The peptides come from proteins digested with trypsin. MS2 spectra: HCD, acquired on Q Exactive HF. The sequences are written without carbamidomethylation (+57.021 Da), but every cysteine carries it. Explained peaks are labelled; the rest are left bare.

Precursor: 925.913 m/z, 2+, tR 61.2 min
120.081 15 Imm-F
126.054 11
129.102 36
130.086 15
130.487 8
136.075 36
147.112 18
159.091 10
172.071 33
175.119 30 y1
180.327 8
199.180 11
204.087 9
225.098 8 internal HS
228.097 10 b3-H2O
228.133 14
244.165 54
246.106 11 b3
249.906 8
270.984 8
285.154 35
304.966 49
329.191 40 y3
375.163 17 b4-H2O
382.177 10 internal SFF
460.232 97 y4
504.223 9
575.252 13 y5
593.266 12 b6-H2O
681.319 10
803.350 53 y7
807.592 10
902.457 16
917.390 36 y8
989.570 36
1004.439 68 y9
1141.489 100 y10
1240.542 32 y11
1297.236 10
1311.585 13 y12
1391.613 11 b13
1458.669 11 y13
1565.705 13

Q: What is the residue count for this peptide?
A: The peptide has 17 residues.

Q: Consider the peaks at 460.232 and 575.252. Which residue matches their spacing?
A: The spacing of 115.020 matches aspartate (D), whose residue mass is 115.027.

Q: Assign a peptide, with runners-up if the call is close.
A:
- SASFFAVHSNPMDMPGR, 99%